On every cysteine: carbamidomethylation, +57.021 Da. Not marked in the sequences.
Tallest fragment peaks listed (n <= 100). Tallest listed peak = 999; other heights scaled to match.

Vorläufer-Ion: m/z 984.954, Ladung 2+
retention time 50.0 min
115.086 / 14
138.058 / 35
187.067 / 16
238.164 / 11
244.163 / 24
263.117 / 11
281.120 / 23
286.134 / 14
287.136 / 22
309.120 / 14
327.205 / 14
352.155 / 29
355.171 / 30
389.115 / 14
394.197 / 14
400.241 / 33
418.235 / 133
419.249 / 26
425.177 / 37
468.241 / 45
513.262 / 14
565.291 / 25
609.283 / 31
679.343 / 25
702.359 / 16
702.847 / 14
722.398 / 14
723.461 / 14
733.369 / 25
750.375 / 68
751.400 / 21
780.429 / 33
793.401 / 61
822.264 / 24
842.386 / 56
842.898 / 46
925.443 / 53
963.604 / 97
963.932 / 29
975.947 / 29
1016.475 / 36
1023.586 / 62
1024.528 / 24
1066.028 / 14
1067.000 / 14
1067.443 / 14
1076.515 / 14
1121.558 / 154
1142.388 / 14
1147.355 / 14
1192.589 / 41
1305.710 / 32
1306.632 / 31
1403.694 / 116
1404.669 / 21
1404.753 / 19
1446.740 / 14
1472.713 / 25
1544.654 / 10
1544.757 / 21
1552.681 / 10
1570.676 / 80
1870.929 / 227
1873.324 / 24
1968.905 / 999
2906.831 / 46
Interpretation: DAVIS[+79.9663]PNAPVSSAAALT[+79.9663]PK [very strong, 99%]
Chemical formula: C79H135N21O33P2 | Backbone bonds with an ion: 10 of 18 | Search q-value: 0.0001 | Stretches of unproven order: D1-V3, S11-L16, P18-K19
Fragment annotation: 244.163 (y2 +PK); 425.177 (y3 +T[+79.9663]); 925.443 (y9); 1024.528 (y10 +V); 1121.558 (y11 +P); 1192.589 (y12 +A); 1306.632 (y13 +N); 1403.694 (y14 +P); 702.359 (y14²⁺); 1570.676 (y15 +S[+79.9663]); 842.386 (y16²⁺ +I); 1544.757 (b16); 327.205 (y3-H3PO4); 733.369 (y7-H2O); 1023.586 (y11-H3PO4); 1305.710 (y14-H3PO4); 1472.713 (y15-H3PO4); 1552.681 (y15-H2O); 793.401 (y16-H3PO4²⁺); 468.241 (b5-H3PO4); 565.291 (b6-H3PO4); 679.343 (b7-H3PO4); 750.375 (b8-H3PO4); 1446.740 (b16-H3PO4); 975.947 (p-H2O²⁺); 1968.905 (p); 513.262 (internal PVSSAA)

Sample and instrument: The sample: organism: Physcomitrella patens. The proteins were cleaved with trypsin. The instrument was TripleTOF 5600.